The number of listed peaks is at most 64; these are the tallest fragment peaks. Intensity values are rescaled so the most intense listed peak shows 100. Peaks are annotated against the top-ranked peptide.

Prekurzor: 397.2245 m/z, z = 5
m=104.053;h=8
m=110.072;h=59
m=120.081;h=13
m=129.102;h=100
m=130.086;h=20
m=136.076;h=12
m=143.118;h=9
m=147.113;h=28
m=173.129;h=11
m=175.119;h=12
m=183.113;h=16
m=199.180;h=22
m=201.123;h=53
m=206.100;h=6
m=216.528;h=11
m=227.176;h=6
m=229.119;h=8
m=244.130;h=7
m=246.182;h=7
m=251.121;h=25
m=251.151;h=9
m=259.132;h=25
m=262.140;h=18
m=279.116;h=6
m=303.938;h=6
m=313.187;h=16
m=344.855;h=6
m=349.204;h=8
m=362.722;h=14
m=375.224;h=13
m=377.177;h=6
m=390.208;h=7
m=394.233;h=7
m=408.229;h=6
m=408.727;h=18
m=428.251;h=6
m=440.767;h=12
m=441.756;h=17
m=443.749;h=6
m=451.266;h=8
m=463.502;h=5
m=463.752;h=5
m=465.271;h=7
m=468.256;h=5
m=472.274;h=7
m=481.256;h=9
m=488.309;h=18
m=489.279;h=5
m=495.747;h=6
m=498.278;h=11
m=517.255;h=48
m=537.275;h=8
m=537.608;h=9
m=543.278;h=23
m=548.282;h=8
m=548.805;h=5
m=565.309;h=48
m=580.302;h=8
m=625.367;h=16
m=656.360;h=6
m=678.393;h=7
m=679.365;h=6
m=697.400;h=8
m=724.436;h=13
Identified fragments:
147.113 y1 +K
262.140 y2 +D
375.224 y3 +I
488.309 y4 +L
625.367 y5 +H
313.187 y5^2+
724.436 y6 +V
362.722 y6^2+
440.767 y8^2+ +GV
227.176 b2 +LL
678.393 b6
408.229 b7^2+ +H
443.749 b8^2+ +A
129.102 y1-H2O
130.086 y1-NH3
244.130 y2-H2O
489.279 y9-NH3^2+
199.180 a2
428.251 LKAD internal
110.072 imm H
408.727 b7^2+ isotope
Match: LLKADHHATNGVVHLIDK via the M+1 peak - strong
Elemental formula: C88H145N27O25
Neutral mass: 1981.086 Da (M+1 peak)
Stretches of unproven order: K3-H6, T9-N10, G11-V12

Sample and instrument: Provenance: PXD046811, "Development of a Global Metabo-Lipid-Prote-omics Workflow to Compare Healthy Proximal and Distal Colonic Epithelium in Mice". Sample organism: Mus musculus. Recorded for this sample: genotype: wild type; health: healthy. The proteins were cleaved with trypsin. Tandem mass spectra were obtained on Q Exactive HF-X by means of HCD fragmentation.